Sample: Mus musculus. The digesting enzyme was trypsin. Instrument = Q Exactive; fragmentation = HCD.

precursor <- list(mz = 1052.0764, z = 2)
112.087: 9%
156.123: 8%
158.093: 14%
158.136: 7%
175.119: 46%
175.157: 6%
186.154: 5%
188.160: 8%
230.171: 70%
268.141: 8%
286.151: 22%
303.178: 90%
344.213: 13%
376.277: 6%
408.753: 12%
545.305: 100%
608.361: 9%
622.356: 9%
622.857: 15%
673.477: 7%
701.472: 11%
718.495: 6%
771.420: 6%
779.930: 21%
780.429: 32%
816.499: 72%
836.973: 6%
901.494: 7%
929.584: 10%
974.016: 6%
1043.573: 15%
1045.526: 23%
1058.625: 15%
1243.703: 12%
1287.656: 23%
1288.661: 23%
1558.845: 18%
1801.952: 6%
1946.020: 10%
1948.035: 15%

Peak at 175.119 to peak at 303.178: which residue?
Gap of 128.059 observed, consistent with residue mass 128.059 for glutamine (Q).

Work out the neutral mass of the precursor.
Mass (neutral) 2102.138 Da, computed as (m/z − 1.00728) × 2.

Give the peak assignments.
175.12 [y1 +R], 303.18 [y2 +Q], 545.31 [y4 +LE], 1045.53 [y9], 1287.66 [y11 +LE], 344.21 [b1 +(+229.16)-N], 701.47 [b2 +K(+229.16)], 816.50 [b3 +D], 929.58 [b4 +L], 1058.63 [b5 +E], 1243.70 [b7 +GQ], 622.36 [b7++], 1558.85 [b10 +LSD], 779.93 [b10++], 158.09 [y1-NH3], 286.15 [y2-NH3], 771.42 [b10-NH3++], 673.48 [a2], 1043.57 [prec-NH3++], 112.09 [imm. R-NH3], 230.17 [cleaved tag], 780.43 [b10++ iso1], 1288.66 [y11 iso1]

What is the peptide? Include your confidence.
1. (+229.16)-NK(+229.16)DLEGQLSDLEQR (0.99)

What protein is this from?
Homer protein homolog 1 (Homer1, Q9Z2Y3), residues 310 to 323.

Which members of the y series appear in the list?
y1, y2, y4, y9 and y11.

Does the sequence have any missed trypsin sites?
Yes; the enzyme missed 1, after K2.

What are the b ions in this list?
b1, b2, b3, b4, b5, b7 and b10.